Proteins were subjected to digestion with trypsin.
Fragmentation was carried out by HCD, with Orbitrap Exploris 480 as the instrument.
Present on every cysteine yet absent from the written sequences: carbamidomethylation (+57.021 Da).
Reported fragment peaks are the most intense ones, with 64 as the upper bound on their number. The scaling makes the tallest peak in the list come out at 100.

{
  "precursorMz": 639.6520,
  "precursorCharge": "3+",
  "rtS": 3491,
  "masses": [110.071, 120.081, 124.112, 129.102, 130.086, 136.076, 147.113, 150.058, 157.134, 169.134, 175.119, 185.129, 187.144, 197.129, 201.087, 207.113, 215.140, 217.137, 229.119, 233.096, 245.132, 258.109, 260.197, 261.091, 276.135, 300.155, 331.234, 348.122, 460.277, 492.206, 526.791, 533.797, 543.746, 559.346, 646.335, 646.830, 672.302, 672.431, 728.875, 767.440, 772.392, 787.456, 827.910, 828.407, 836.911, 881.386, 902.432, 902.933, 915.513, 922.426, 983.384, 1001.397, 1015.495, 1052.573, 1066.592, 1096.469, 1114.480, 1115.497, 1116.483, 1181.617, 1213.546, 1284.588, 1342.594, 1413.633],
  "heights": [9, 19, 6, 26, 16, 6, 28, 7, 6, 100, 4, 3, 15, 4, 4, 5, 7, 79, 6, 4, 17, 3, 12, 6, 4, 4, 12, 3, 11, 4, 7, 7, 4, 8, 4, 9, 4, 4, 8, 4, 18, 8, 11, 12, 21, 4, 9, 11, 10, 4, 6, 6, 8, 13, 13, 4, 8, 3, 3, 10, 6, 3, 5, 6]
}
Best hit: LMESFQEHQDIVEAIK
How sure: high
Next best: n/a
Calculated mass: 1915.9350 Da
Precursor error: -0.4 ppm
Bonds covered: 14 of 15
Residues whose order the peaks leave open: F5-Q6
Peak identities: 110.071 imm H, 120.081 imm F, 129.102 y1-H2O, 130.086 y1-NH3, 147.113 y1, 157.134 int. AI-CO, 185.129 int. AI, 201.087 int. EA, 217.137 a2, 229.119 int. DI, 233.096 int. ME-CO, 245.132 b2, 258.109 int. QE, 260.197 y2, 261.091 int. ME, 276.135 int. FQ, 300.155 int. VEA, 331.234 y3, 348.122 int. MES, 460.277 y4, 492.206 int. ESFQ, 526.791 y9^2, 559.346 y5, 646.335 y11-H2O^2, 646.830 y11-NH3^2, 672.431 y6, 728.875 y12^2, 772.392 y13^2, 787.456 y7, 827.910 y14-H2O^2, 828.407 y14-NH3^2, 836.911 y14^2, 902.432 y15^2, 902.933 y15^2+i, 915.513 y8, 1052.573 y9, 1181.617 y10